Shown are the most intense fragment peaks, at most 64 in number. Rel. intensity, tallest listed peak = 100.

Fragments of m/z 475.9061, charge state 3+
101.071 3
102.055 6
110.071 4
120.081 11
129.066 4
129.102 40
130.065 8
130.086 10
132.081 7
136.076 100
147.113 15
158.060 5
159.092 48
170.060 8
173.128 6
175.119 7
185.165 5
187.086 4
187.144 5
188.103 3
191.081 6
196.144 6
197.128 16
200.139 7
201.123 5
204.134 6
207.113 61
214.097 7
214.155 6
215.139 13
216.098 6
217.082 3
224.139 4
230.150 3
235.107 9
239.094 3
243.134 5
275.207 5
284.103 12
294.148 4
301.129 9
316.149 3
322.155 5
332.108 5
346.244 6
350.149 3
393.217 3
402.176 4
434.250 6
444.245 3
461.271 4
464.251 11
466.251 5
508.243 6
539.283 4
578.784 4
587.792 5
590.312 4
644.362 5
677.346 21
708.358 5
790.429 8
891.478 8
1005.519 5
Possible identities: {"AYWNTLSEDAKK": "confident, 99%"}
Elemental formula: C64H96N16O21; Calculated mass: 1424.6936 Da; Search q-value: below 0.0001; Organism: Aliivibrio salmonicida; Neutral mass: 1424.696 Da; Order taken from the database: A1-Y2
Peak identities: 147.113 is y1, 275.207 is y2, 346.244 is y3, 461.271 is y4, 590.312 is y5, 677.346 is y6, 790.429 is y7, 891.478 is y8, 1005.519 is y9, 235.107 is b2, 129.102 is y1-H2O, 130.086 is y1-NH3, 444.245 is y4-NH3, 587.792 is y10-NH3 2+, 207.113 is a2, 173.128 is internal LS-CO, 187.144 is internal TL-CO, 188.103 is internal NT-CO, 197.128 is internal TL-H2O, 200.139 is internal AK, 201.123 is internal LS, 215.139 is internal TL, 216.098 is internal NT, 217.082 is internal SE, 301.129 is internal WN, 322.155 is internal YW-CO, 332.108 is internal SED, 350.149 is internal YW, 402.176 is internal WNT, 102.055 is immonium E, 136.076 is immonium Y, 159.092 is immonium W

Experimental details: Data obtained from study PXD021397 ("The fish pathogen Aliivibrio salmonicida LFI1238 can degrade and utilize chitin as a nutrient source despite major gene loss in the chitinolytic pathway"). The analysed material came from Aliivibrio salmonicida LFI1238. Experimental condition: strain: LFI1238; medium: minimal medium with 1% beta-chitin as sole carbon source; time: mid-exponential phase. enzyme=trypsin. Instrument: Q Exactive, HCD.